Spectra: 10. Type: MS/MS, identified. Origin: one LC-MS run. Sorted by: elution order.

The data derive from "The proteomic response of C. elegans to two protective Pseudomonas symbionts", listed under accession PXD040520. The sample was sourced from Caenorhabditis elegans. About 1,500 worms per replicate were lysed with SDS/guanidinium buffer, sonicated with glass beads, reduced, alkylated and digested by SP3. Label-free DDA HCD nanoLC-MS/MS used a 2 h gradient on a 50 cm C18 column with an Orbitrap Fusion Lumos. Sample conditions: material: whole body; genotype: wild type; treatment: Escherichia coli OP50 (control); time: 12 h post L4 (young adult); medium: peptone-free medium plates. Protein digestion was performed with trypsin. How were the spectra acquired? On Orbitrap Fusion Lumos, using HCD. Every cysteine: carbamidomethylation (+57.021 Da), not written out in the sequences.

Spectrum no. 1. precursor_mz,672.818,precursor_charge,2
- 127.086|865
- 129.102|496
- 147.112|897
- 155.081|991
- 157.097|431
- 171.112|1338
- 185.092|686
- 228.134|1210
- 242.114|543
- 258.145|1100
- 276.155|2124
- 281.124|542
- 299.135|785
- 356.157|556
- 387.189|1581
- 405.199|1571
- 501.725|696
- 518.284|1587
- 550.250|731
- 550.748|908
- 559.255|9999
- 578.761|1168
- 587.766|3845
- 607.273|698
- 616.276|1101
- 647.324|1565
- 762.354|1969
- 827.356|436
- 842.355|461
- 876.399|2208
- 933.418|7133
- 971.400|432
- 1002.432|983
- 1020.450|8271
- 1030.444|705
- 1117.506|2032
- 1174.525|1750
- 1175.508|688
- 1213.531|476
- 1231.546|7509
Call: IGGPSGNDELEEK
Confidence: almost certain, 99%
PTMs: none; Explained intensity: 96%
Identified fragments:
127.086: int GP-CO
129.102: y1-H2O
147.112: y1
155.081: int GP
157.097: int PS-CO
171.112: b2
185.092: int PS
228.134: b3
242.114: int GPS
258.145: y2-H2O
276.155: y2
299.135: int GGPS
356.157: int PSGN
387.189: y3-H2O
405.199: y3
501.725: y9-H2O++
518.284: y4
550.250: y10-H2O++
550.748: y10-H2O++ iso1
559.255: y10++
578.761: y11-H2O++
587.766: y11++
607.273: y12-H2O++
616.276: y12++
647.324: y5
762.354: y6
827.356: b9
876.399: y7
933.418: y8
1002.432: y9-H2O
1020.450: y9
1117.506: y10
1174.525: y11
1213.531: y12-H2O
1231.546: y12

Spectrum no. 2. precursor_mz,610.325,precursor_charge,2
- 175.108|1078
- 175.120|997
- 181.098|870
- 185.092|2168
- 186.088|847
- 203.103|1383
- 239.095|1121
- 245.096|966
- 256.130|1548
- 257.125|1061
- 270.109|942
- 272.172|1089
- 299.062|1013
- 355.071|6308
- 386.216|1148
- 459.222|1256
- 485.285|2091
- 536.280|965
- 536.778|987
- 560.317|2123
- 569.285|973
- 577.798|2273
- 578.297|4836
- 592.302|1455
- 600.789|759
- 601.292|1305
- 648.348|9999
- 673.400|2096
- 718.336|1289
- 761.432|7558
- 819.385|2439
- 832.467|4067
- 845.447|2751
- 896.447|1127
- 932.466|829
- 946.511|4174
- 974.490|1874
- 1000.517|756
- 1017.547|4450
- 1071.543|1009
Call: TTANAIYVNPR
Confidence: almost certain, 99%
PTMs: none; Explained intensity: 55%
Identified fragments:
175.108: a2
175.120: y1
185.092: b2-H2O
186.088: int AN
203.103: b2
256.130: b3-H2O
257.125: int ANA
272.172: y2
386.216: y3
459.222: b5
485.285: y4
648.348: y5
718.336: b7-NH3
761.432: y6
832.467: y7
946.511: y8
1000.517: y9-NH3
1017.547: y9
Likely co-fragmented peptide: M[Oxidation]PEGDLGNTIR [z=2] - b2 245.096, y5 560.317, y6 673.400, y8 845.447, y9 974.490, y10 1071.543

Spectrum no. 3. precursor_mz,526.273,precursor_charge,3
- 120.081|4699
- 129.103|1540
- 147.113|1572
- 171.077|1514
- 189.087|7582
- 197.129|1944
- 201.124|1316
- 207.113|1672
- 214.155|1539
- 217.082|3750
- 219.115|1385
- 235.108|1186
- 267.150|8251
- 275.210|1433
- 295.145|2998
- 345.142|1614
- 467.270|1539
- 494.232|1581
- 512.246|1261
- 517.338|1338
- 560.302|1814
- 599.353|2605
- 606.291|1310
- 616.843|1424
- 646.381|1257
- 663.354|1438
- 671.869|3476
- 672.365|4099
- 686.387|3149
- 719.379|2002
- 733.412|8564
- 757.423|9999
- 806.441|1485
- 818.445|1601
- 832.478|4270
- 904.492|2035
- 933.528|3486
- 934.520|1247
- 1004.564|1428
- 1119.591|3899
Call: SEQIDATVSEELKK
Confidence: almost certain, 99%
PTMs: none; Explained intensity: 50%
Identified fragments:
129.103: y1-H2O
147.113: y1
189.087: a2
201.124: int TV
217.082: b2
275.210: y2
345.142: b3
467.270: y8++
517.338: y4
560.302: y10++
616.843: y11++
646.381: y5
671.869: y12-H2O++
672.365: y12-NH3++
733.412: y6
832.478: y7
933.528: y8
1004.564: y9
1119.591: y10

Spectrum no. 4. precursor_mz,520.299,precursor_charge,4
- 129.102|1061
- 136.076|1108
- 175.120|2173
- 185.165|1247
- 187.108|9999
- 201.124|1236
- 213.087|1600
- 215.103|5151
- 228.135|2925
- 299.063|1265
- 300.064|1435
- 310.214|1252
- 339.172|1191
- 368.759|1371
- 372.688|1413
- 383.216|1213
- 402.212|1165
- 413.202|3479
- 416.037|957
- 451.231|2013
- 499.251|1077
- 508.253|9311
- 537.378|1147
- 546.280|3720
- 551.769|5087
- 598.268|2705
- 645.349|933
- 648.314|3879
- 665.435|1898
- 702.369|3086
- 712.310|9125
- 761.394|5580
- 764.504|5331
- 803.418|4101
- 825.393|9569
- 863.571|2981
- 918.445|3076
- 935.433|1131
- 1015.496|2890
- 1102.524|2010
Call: VQVKPLVVISPDTGVYHAR
Confidence: almost certain, 99%
PTMs: none; Explained intensity: 52%
Identified fragments:
136.076: imm. Y
175.120: y1
201.124: int IS
213.087: int PD
228.135: b2
310.214: int PLV
339.172: y9+++
383.216: y3
402.212: y7++
413.202: int ISPD
499.251: y9-H2O++
508.253: y9++
546.280: y4
551.769: y10++
645.349: y5
665.435: b6
702.369: y6
764.504: b7
803.418: y7
863.571: b8
918.445: y8
1015.496: y9
1102.524: y10

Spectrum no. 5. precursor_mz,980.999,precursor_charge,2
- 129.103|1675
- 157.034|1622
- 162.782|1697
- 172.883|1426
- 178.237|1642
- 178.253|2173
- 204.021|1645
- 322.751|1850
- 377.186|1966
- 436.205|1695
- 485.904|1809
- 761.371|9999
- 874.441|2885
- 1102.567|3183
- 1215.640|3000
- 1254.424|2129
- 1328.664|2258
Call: LTSGNCIIDILPEVDSSK
Confidence: highly likely, 90%
PTMs: only the fixed ones; Explained intensity: 46%
Identified fragments:
129.103: y1-H2O
436.205: y4
761.371: y7
1102.567: y10
1215.640: y11

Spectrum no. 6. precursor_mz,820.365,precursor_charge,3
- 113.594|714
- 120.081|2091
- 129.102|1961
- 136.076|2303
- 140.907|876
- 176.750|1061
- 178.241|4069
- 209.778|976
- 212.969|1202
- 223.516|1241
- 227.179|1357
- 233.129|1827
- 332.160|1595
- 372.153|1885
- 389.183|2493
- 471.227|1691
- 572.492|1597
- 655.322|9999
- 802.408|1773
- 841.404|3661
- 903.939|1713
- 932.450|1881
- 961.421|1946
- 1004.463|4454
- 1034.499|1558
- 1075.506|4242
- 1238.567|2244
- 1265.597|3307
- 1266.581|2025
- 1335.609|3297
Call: DQQVATM[Oxidation]GYNPYAYWPYYGR
Confidence: highly likely, 90%
PTMs: oxidation on M7; Explained intensity: 50%
Identified fragments:
136.076: imm. Y
332.160: int PYA
372.153: b3
471.227: b4
655.322: y5
841.404: y6
1004.463: y7
1075.506: y8
1238.567: y9
1335.609: y10

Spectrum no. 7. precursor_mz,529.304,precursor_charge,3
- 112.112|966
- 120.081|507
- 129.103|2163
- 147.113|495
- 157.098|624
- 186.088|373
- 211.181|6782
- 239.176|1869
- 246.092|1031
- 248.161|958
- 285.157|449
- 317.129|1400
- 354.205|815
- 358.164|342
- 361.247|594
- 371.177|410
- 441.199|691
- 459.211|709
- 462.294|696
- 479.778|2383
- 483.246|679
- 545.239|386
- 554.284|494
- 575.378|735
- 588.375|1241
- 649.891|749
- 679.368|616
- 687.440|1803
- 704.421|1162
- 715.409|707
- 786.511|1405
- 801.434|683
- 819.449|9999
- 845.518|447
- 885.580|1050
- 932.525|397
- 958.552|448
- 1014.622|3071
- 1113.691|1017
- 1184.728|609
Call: GVMNAVEVVVAELKK
Confidence: almost certain, 99%
PTMs: none; Explained intensity: 32%
Identified fragments:
129.103: a2
147.113: y1
157.098: b2
285.157: int NAV
317.129: int MNA
588.375: y5
649.891: y12++
687.440: y6
715.409: y13++
786.511: y7
885.580: y8
1014.622: y9
1113.691: y10
1184.728: y11

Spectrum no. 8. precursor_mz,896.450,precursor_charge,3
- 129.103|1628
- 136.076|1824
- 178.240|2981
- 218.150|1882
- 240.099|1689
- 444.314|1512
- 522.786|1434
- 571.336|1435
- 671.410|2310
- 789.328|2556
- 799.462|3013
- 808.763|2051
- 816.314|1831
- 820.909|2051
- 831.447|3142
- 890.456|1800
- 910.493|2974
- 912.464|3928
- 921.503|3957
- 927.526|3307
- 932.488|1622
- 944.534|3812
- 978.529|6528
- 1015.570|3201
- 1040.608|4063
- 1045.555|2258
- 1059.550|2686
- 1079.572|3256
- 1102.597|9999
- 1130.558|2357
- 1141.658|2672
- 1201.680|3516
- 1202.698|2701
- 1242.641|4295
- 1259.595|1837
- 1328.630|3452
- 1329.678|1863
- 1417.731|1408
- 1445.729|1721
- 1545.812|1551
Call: ERLPWTEFAESVYTGPTTQFLSK
Confidence: highly likely, 90%
PTMs: none; Explained intensity: 33%
Identified fragments:
129.103: y1-H2O
136.076: imm. Y
890.456: precursor-H2O+++
912.464: b7
921.503: y8
978.529: y9
1079.572: y10
1130.558: b9
1242.641: y11
1259.595: b10
1328.630: b11-H2O
1445.729: b12
Likely co-fragmented peptide: KIQTSLQQLTSEQVSALEEELLAK [z=3] - y2 218.150, b6 671.410, y7 831.447, b8 927.526, y8 944.534, y9 1015.570, b9 1040.608, y10 1102.597, b10 1141.658, y14 1545.812

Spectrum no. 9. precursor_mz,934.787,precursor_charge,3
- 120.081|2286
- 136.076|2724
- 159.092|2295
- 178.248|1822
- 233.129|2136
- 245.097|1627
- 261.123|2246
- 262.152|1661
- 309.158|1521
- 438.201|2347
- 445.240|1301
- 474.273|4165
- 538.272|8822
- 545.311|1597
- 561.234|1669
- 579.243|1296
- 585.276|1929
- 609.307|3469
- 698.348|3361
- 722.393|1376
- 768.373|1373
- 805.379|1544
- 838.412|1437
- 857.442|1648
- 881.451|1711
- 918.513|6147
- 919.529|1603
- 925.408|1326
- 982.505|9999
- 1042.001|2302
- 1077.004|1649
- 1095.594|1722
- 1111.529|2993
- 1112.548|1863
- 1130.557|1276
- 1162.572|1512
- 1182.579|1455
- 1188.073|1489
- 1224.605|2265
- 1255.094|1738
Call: YEQSAPPNEFLSAWSIPYIAPM[Oxidation]FK
Confidence: highly likely, 90%
PTMs: oxidation on M22; Explained intensity: 61%
Identified fragments:
120.081: imm. F
136.076: imm. Y
159.092: imm. W
245.097: int PM[Oxidation]
261.123: y4-NH3++
309.158: int PPN
438.201: int PPNE
474.273: y4-CH4SO
538.272: y4
545.311: y5-CH4SO
561.234: b5-H2O
579.243: b5
609.307: y5
698.348: int PPNEFL
722.393: y6
918.513: y8-CH4SO
982.505: y8
1095.594: y9

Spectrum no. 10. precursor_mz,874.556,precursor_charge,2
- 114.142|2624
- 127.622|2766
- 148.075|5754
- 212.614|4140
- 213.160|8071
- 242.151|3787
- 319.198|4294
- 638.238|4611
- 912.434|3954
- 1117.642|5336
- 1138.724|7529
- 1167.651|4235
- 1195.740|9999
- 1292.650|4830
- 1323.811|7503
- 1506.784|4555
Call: VLVLGAGPIGVLNLITAK
Confidence: highly likely, 90%
PTMs: none; Explained intensity: 49%
Identified fragments:
213.160: b2
242.151: int LGA
319.198: y3
1138.724: y11
1195.740: y12
1323.811: y14